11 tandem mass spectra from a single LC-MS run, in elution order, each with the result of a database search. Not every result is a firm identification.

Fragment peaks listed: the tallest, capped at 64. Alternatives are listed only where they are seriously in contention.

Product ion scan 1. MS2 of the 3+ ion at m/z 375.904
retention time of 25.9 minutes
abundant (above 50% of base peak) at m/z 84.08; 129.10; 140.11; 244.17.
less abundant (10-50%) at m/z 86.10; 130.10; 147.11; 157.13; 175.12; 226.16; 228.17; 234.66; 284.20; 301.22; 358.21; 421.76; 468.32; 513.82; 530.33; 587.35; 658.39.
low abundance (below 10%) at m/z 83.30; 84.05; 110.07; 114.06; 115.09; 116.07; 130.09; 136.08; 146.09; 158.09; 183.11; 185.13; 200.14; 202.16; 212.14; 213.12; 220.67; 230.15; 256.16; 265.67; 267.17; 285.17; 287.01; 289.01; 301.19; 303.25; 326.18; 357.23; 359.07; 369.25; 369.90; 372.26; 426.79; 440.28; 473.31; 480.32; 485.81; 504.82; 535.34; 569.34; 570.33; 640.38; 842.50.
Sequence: VK(prop)K(prop)AGGTKPK
Confidence: probable, 90%
Alternative assignments: none in contention
Backbone bonds with an ion: 9 of 9
From protein: Histone H1.2 (H1-2, P16403)
Identified fragments: y1 147.11 | y2 244.17 | y3 372.26 | y4 473.31 | y5 530.33 | y5^2 265.67 | y6 587.35 | y7 658.39 | y8 842.50 | y8^2 421.76 | y9^2 513.82 | b2 284.20 | b3 468.32 | b3^2 234.66 | y1-H2O 129.10 | y1-NH3 130.09 | y2-H2O 226.16 | y6-H2O 569.34 | y6-H2O^2 285.17 | y7-H2O 640.38 | y9-H2O^2 504.82 | b2-NH3 267.17 | parent-H2O^3 369.90 | immonium K-NH3 84.08

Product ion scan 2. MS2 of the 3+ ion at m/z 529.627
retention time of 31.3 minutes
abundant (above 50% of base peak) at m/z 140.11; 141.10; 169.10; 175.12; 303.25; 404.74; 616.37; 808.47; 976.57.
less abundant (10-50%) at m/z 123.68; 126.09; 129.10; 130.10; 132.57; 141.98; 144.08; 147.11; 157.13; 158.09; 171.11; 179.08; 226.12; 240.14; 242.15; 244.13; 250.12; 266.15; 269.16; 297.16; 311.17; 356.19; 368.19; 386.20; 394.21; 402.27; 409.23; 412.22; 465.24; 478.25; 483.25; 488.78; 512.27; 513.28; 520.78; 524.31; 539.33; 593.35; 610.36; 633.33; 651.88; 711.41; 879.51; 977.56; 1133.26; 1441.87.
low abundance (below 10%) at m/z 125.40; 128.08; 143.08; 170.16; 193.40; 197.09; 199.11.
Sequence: GAPAAATAPAPTAHK(prop)AK
Confidence: probable, 90%
Alternative assignments: none in contention
Backbone bonds with an ion: 12 of 16
From protein: Histone H1.10 (H1-10, Q92522)
Identified fragments: y1 147.11 | y3 402.27 | y4 539.33 | y5 610.36 | y6 711.41 | y7 808.47 | y7^2 404.74 | y8 879.51 | y9 976.57 | y9^2 488.78 | y10^2 524.31 | b3 226.12 | b4 297.16 | b5 368.19 | y1-H2O 129.10 | y5-NH3 593.35 | a4 269.16 | int. APA 240.14 | int. AAT 244.13 | int. APAA 311.17 | int. PAAAT 412.22 | int. PAAATA 483.25

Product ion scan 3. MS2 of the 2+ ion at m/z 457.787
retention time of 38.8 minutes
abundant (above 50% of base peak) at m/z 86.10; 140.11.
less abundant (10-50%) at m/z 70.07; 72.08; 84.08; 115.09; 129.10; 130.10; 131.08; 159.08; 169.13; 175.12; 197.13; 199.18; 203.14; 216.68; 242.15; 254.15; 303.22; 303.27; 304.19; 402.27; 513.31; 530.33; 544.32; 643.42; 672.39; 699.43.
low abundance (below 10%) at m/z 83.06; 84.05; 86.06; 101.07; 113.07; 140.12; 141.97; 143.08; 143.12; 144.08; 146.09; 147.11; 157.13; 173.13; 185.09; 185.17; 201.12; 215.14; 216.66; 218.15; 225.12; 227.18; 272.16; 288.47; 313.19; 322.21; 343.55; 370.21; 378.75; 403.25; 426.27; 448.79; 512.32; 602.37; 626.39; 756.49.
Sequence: ASLIQK(prop)AK
Confidence: probable, 85%
Alternative assignments: none in contention
Backbone bonds with an ion: 6 of 7
From protein: 14-3-3 protein sigma (SFN, P31947)
Identified fragments: y1 147.11 | y2 218.15 | y3 402.27 | y4 530.33 | y5 643.42 | y5^2 322.21 | y6 756.49 | y6^2 378.75 | b2 159.08 | b3 272.16 | b5 513.31 | y1-H2O 129.10 | y2-NH3 201.12 | y4-H2O 512.32 | y5-NH3 626.39 | b3-H2O 254.15 | a2 131.08 | parent-H2O^2 448.79 | int. IQK(prop) 426.27 | immonium Q-NH3 84.05 | immonium K-NH3 84.08 | immonium L/I 86.10 | immonium Q 101.07

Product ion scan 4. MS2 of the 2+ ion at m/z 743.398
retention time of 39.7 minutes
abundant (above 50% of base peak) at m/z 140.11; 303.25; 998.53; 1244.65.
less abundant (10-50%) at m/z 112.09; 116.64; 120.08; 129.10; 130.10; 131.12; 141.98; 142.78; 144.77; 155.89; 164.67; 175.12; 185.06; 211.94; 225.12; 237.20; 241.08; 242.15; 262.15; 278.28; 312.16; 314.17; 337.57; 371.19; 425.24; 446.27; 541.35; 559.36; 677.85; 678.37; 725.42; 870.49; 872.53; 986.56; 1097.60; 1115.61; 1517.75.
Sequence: LQEENEK(prop)LK(prop)SR
Confidence: probable, 90%
Alternative assignments: none in contention
Backbone bonds with an ion: 8 of 10
From protein: Leucine zipper transcription factor-like protein 1 (LZTFL1, Q9NQ48)
Identified fragments: y1 175.12 | y2 262.15 | y3 446.27 | y4 559.36 | y6 872.53 | y7 986.56 | y8 1115.61 | y9 1244.65 | b2 242.15 | b3 371.19 | y4-H2O 541.35 | y8-H2O 1097.60 | y10-H2O^2 677.85 | b2-NH3 225.12 | int. EK(prop) 314.17 | immonium R-NH3 112.09

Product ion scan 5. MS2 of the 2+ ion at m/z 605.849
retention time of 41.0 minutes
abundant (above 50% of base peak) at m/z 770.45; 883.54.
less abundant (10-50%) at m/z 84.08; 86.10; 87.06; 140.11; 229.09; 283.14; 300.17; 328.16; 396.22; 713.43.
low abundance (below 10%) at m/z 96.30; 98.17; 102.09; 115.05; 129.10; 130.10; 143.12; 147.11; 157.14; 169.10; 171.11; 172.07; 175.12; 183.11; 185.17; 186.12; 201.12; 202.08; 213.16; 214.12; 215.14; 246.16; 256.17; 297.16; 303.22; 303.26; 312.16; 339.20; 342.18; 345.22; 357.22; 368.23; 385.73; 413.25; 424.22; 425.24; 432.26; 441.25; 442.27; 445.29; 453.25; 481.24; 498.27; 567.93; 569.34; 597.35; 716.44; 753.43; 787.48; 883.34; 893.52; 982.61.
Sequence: GGNVLGPK(prop)SVAR
Confidence: probable, 90%
Alternative assignments: none in contention
Backbone bonds with an ion: 9 of 11
From protein: Large ribosomal subunit protein eL8 (RPL7A, P62424)
Specificity: one end was not made by the enzyme
Identified fragments: y1 175.12 | y2 246.16 | y3 345.22 | y4 432.26 | y6 713.43 | y6^2 357.22 | y7 770.45 | y7^2 385.73 | y8 883.54 | y8^2 442.27 | y9 982.61 | b2 115.05 | b3 229.09 | b4 328.16 | b5 441.25 | b6 498.27 | y7-NH3 753.43 | b5-NH3 424.22 | b6-NH3 481.24 | a2 87.06 | a4 300.17 | a5 413.25 | int. LG-CO 143.12 | int. LG 171.11 | int. GN 172.07 | int. VL-CO 185.17 | int. NV-CO 186.12 | int. VL 213.16 | int. NV 214.12 | int. GPK(prop) 339.20 | immonium L/I 86.10

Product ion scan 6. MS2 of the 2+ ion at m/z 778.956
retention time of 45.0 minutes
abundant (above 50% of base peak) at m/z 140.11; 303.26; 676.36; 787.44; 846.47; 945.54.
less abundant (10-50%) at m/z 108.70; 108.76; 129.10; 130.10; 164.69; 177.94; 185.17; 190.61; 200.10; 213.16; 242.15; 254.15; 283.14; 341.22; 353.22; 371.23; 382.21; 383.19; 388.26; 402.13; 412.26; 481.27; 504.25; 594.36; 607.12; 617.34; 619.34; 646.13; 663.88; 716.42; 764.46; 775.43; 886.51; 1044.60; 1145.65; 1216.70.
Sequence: VLQATVVAVGSGSK(prop)GK
Confidence: probable, 85%
Alternative assignments: none in contention
Backbone bonds with an ion: 10 of 15
From protein: 10 kDa heat shock protein, mitochondrial (HSPE1, P61604)
Identified fragments: y3 388.26 | y6 619.34 | y7 676.36 | y8 775.43 | y9 846.47 | y10 945.54 | y11 1044.60 | y12 1145.65 | y13 1216.70 | b2 213.16 | b3 341.22 | b4 412.26 | y1-H2O 129.10 | y3-NH3 371.23 | b6-H2O 594.36 | a2 185.17 | int. QA 200.10 | int. LQ 242.15

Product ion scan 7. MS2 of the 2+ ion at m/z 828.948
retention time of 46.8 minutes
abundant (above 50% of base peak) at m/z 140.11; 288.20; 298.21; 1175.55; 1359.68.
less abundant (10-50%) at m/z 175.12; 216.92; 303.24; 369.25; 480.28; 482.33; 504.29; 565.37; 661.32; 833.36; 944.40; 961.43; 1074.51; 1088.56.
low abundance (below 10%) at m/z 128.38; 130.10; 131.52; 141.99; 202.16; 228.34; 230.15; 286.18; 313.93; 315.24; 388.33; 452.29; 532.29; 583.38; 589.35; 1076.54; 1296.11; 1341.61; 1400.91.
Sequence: IK(prop)K(prop)TIQGDEEDLR
Confidence: probable, 90%
Alternative assignments: none in contention
Backbone bonds with an ion: 8 of 12
From protein: Alpha-soluble NSF attachment protein (NAPA, P54920)
Identified fragments: y1 175.12 | y2 288.20 | y5 661.32 | y7 833.36 | y8 961.43 | y9 1074.51 | y10 1175.55 | y11 1359.68 | b2 298.21 | b3 482.33 | b4 583.38 | y8-NH3 944.40 | b4-H2O 565.37 | int. K(prop)T 286.18 | int. K(prop)K(prop) 369.25

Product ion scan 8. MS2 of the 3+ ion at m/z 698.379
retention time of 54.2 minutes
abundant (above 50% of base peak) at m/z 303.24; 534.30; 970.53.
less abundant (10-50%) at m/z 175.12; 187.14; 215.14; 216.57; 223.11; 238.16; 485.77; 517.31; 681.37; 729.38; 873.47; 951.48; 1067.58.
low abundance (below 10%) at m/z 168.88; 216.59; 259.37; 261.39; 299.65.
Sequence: TLASENIPSLPPGGELASK(prop)R
Confidence: uncertain, 40%
Alternative assignments: none in contention
Identified fragments: y1 175.12 | y4 517.31 | y8 873.47 | y9 970.53 | y9^2 485.77 | y10 1067.58 | y10^2 534.30 | b2 215.14 | b7 729.38 | a2 187.14

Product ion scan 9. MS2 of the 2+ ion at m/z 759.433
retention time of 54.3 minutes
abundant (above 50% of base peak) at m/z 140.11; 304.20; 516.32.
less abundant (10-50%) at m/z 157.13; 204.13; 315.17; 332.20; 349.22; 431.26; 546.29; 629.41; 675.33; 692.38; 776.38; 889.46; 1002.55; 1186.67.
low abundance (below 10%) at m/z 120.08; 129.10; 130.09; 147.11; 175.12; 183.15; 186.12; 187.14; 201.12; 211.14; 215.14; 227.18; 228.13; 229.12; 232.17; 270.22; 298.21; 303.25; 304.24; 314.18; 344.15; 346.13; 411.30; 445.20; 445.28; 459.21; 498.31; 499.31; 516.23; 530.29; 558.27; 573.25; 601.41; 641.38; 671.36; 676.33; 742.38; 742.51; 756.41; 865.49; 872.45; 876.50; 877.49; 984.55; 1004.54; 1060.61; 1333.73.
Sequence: K(prop)FK(prop)LITEDVQGK
Confidence: probable, 90%
Alternative assignments: none in contention
Backbone bonds with an ion: 11 of 11
From protein: Small ribosomal subunit protein eS1 (RPS3A, P61247)
Identified fragments: y1 147.11 | y2 204.13 | y4 431.26 | y5 546.29 | y6 675.33 | y7 776.38 | y8 889.46 | y9 1002.55 | y11 1333.73 | b2 332.20 | b3 516.32 | b4 629.41 | b9 1186.67 | y1-H2O 129.10 | y1-NH3 130.09 | y2-H2O 186.12 | b2-H2O 314.18 | b2-NH3 315.17 | b3-H2O 498.31 | a1 157.13 | a2 304.20 | a4 601.41 | int. IT-CO 187.14 | int. IT 215.14 | int. LI 227.18 | int. VQ 228.13 | int. K(prop)L-CO 270.22 | int. K(prop)L 298.21 | int. EDV 344.15 | int. TED 346.13 | int. K(prop)LI 411.30 | int. TEDV 445.20 | int. FK(prop)L 445.28 | int. ITED 459.21 | immonium F 120.08

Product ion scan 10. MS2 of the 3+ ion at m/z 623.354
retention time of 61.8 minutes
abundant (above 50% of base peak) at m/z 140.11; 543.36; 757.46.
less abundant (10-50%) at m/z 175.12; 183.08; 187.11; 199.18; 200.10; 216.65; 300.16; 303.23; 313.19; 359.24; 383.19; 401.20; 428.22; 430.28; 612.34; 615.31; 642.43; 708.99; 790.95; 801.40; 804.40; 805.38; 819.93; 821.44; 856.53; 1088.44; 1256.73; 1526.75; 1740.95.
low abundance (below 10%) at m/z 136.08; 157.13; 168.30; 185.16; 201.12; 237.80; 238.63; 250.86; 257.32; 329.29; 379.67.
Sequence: AQLDAISEK(prop)VDVIAK(prop)R
Confidence: probable, 90%
Alternative assignments: none in contention
Backbone bonds with an ion: 11 of 15
From protein: Nondiscriminating glutamyl-tRNA synthetase EARS2, mitochondrial (EARS2, Q5JPH6)
Identified fragments: y1 175.12 | y2 359.24 | y3 430.28 | y4 543.36 | y5 642.43 | y6 757.46 | y7 856.53 | y10 1256.73 | b2 200.10 | b3 313.19 | b4 428.22 | b6 612.34 | b2-NH3 183.08 | int. IS 201.12 | int. LDA 300.16 | int. SEK(prop)-H2O 383.19 | int. SEK(prop) 401.20

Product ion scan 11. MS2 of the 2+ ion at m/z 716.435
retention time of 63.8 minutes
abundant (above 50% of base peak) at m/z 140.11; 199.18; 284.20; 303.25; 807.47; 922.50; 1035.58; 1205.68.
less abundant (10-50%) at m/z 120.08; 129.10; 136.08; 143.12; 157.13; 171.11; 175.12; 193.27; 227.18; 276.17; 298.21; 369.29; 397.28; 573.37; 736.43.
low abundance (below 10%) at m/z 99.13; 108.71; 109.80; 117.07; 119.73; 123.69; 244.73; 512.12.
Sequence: ILGLLDAYLK(prop)TR
Confidence: probable, 90%
Alternative assignments: none in contention
Backbone bonds with an ion: 9 of 11
From protein: Elongation factor 1-gamma (EEF1G, P26641)
Identified fragments: y1 175.12 | y2 276.17 | y4 573.37 | y5 736.43 | y6 807.47 | y7 922.50 | y8 1035.58 | y10 1205.68 | b2 227.18 | b3 284.20 | b4 397.28 | a2 199.18 | a4 369.29 | int. LG-CO 143.12 | int. LG 171.11 | int. LK(prop) 298.21 | immonium Y 136.08

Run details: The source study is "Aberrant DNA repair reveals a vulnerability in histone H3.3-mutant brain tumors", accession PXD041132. The sample under study is from Homo sapiens. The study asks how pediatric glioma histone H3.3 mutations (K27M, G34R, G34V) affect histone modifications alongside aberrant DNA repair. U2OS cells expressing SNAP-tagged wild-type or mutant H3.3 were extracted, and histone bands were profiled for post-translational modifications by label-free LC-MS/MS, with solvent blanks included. Recorded for this sample: run type: blank. Digestion enzyme: trypsin. Mass spectrometer: Q Exactive HF. Fragmentation method: HCD.